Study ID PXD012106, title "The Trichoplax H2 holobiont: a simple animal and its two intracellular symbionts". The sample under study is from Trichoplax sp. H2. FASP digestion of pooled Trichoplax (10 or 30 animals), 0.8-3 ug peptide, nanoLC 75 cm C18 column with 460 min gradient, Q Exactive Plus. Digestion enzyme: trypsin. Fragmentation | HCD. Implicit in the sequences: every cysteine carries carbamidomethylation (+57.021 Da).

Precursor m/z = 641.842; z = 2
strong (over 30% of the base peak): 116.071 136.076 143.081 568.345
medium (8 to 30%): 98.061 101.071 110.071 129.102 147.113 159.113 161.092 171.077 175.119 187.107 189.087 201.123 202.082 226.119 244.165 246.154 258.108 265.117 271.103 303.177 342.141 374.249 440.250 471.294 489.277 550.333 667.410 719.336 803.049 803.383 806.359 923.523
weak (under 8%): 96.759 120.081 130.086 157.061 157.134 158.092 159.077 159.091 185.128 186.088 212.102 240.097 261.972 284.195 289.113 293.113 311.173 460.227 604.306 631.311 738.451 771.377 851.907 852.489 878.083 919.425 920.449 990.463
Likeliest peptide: SNSAANAVPPNLK, confident, 99%
Modified residues: none; Cleavages seen: 9 of 12; From protein: Aminopeptidase (TRIADDRAFT_35766, B3RU54); Observed mass: 1281.669 Da
Fragment ions: 129.10 y1-H2O | 130.09 y1-NH3 | 147.11 y1 | 202.08 b2 | 271.10 b3-H2O | 289.11 b3 | 342.14 b4-H2O | 471.29 y4 | 489.28 y10-NH3^2 | 568.35 y5 | 667.41 y6 | 738.45 y7 | 852.49 y8 | 923.52 y9